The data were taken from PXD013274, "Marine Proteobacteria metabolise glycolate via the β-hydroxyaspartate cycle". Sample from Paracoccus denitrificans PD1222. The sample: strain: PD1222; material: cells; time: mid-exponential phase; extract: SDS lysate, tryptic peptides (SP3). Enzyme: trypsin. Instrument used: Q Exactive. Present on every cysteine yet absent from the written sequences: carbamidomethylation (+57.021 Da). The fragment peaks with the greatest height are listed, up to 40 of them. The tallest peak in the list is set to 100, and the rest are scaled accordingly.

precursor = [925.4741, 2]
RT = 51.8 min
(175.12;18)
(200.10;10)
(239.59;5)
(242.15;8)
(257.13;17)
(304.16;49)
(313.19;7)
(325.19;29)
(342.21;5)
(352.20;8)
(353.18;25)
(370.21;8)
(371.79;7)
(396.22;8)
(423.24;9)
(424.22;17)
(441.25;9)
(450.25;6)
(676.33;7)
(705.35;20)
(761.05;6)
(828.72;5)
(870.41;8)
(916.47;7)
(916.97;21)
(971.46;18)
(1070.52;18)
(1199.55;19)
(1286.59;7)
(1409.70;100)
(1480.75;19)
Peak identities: 175.12 [y1] | 200.10 [b2] | 242.15 [internal AGL] | 257.13 [b3] | 304.16 [y2] | 313.19 [internal AGLA] | 342.21 [a4] | 352.20 [b4-H2O] | 353.18 [b4-NH3] | 370.21 [b4] | 423.24 [b5-H2O] | 424.22 [b5-NH3] | 441.25 [b5] | 676.33 [y6] | 705.35 [y13^2+] | 870.41 [y8] | 916.47 [parent-H2O^2+] | 916.97 [parent-NH3^2+] | 971.46 [y9] | 1070.52 [y10] | 1409.70 [y13] | 1480.75 [y14]
Candidate: QAGLAPIEVTGHGSIDER
Probability correct: 99%
Modifications: none
Chemical formula: C78H128N24O28
Monoisotopic mass: 1848.9330 Da
Matched intensity: 82%
Cleavages seen: 10 of 17
Organism: Paracoccus denitrificans
Neutral mass: 1848.934 Da